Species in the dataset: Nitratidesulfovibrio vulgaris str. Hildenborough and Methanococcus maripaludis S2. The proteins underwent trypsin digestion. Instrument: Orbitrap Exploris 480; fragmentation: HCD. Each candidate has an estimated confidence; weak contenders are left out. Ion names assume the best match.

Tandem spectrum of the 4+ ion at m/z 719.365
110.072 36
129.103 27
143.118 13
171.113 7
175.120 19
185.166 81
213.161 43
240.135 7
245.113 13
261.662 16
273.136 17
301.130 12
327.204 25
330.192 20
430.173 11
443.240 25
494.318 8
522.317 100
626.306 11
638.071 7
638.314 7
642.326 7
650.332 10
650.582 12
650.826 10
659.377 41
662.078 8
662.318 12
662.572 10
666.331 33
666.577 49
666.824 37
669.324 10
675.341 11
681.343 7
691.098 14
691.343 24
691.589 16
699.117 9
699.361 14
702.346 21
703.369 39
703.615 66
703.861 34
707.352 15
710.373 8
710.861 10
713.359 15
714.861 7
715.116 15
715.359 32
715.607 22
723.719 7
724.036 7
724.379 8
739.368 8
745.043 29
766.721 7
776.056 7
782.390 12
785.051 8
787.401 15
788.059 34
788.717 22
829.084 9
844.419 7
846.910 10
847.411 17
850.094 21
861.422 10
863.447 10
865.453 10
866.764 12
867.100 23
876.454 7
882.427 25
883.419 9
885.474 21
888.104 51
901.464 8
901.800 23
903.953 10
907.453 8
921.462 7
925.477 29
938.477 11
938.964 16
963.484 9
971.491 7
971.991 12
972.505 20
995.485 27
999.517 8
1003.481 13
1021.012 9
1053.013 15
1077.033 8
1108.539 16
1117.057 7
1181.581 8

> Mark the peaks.
175.120 (y1); 522.317 (y4); 261.662 (y4^2); 659.377 (y5); 330.192 (y5^2); 885.474 (y7); 443.240 (y7^2); 999.517 (y8); 938.964 (y15^2); 626.306 (y15^3); 1003.481 (y16^2); 669.324 (y16^3); 1053.013 (y17^2); 702.346 (y17^3); 1117.057 (y18^2); 745.043 (y18^3); 1181.581 (y19^2); 788.059 (y19^3); 850.094 (y20^3); 888.104 (y21^3); 666.331 (y21^4); 691.098 (y22^4); 213.161 (b2); 327.204 (b3); 642.326 (b5); 938.477 (b15^2); 995.485 (b16^2); 1108.539 (b18^2); 739.368 (b18^3); 785.051 (b19^3); 1021.012 (y17-CH4SO^2); 185.166 (a2); 703.369 (parent-CH4SO^4); 714.861 (parent-H2O^4); 273.136 (int. NW-CO); 301.130 (int. NW); 430.173 (int. NWE); 110.072 (immonium H); 666.577 (y21^4 M+1); 666.824 (y21^4 M+2); 691.343 (y22^4 M+1); 691.589 (y22^4 M+2); 703.615 (parent-CH4SO^4 M+1); 703.861 (parent-CH4SO^4 M+2); 715.116 (parent-H2O^4 M+1)

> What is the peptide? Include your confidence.
LVNWEKVENFRQNAM[+15.9949]NPEHPHIR (very strong, 99%)